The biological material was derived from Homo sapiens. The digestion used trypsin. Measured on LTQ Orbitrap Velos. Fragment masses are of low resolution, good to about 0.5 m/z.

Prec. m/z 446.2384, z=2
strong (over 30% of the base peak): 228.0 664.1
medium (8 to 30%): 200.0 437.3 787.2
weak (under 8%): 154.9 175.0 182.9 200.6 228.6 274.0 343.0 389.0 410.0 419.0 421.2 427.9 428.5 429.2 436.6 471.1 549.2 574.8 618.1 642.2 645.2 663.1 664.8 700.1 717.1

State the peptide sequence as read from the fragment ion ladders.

The precursor ion (m/z 446.2384, charge 2+) has a neutral mass of 890.462 Da.

y series, C-terminal residue first, counted from water plus a proton (19.018):
y1 175.0: +156.0 = R
y2 274.0: +99.0 = V
y4 549.2: +275.2 = a gap, perhaps F + K/Q, or K/Q + M(+15.99)
y5 664.1: +114.9 = D
MH+ exceeds the last y ion by 227.4, corresponding to a gap, perhaps A + R, or K/Q + V, or L/I + N

Series: b; read from: N-terminus; start: a proton (1.007):
b2 228.0: +227.0 = a gap, perhaps A + R, or K/Q + V, or L/I + N
b3 343.0: +115.0 = D
b4 471.1: +128.1 = K/Q
b5 618.1: +147.0 = F
b6 717.1: +99.0 = V
From the last b ion to the whole peptide (MH+ - H2O): 156.4 = R

That gives [227.0]D(K/Q)FVR; these steps do not settle the rest.

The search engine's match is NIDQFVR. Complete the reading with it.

227.0: NI, 227.127 by calculation
Calculated mass 890.461 Da; observed 890.462 Da.

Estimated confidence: 0.99
Identified fragments: 175.0 -> y1, 274.0 -> y2, 549.2 -> y4, 664.1 -> y5, 228.0 -> b2, 343.0 -> b3, 471.1 -> b4, 618.1 -> b5, 717.1 -> b6, 700.1 -> b6-NH3, 200.0 -> a2, 437.3 -> precursor-H2O++